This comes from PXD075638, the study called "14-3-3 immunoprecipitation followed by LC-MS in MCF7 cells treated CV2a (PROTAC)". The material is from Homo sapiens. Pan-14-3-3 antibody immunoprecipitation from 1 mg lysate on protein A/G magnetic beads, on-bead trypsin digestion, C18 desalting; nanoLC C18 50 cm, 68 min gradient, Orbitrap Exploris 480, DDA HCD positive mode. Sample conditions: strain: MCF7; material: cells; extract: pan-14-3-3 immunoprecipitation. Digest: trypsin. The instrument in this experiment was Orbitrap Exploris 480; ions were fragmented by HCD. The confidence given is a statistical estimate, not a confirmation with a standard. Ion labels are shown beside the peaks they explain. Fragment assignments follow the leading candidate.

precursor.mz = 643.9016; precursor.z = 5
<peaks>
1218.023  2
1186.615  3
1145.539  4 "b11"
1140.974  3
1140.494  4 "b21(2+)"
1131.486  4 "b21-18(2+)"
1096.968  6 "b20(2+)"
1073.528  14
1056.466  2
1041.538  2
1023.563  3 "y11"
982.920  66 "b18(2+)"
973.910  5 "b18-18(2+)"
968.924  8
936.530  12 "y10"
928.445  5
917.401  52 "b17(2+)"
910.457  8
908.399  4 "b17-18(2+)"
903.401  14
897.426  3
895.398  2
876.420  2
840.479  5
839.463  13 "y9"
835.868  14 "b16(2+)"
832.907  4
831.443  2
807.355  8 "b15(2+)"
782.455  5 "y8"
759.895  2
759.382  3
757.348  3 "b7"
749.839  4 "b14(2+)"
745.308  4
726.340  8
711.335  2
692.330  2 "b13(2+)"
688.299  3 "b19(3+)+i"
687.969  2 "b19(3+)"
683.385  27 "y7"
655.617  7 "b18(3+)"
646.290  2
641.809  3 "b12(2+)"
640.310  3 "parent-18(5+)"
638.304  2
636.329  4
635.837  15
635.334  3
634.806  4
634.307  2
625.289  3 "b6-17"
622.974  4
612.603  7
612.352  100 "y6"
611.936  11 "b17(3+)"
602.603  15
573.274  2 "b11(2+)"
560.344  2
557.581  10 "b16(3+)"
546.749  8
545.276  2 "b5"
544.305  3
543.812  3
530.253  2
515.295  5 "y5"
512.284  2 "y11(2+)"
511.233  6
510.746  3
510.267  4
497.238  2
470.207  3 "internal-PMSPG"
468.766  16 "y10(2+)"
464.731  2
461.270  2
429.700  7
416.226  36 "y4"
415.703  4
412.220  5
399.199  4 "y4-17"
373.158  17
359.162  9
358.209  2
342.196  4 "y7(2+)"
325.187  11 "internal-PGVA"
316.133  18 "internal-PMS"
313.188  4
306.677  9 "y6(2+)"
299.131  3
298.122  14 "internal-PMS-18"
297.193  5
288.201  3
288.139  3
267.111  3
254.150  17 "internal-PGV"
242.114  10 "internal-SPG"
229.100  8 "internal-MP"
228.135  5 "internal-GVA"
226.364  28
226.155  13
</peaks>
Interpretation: GGHHRPDSSTLHTDDGYMPMSPGVAPVPSGR
Assignment confidence: very high, 99%
Mods: none
Calculated mass: 3214.4673 Da
Error: +1.4 ppm
Matched intensity: 65%
Backbone bonds with an ion: 19 of 30
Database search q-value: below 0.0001
Protein match: Insulin receptor substrate 1 (IRS1, P35568)
Location: 596-626
Taxon: Homo sapiens
Precursor neutral mass: 3214.472 Da
Stretches of unproven order: G1-R5, P6-D7, S8-L11, P28-R31
Probable co-eluting peptide: HEM(+15.99)PPHIYAITDTAYR (3+, m/z 644.31): b2 267.111, y4 510.267, y6 726.340, b6 745.308, y9 1073.528, y10 1186.615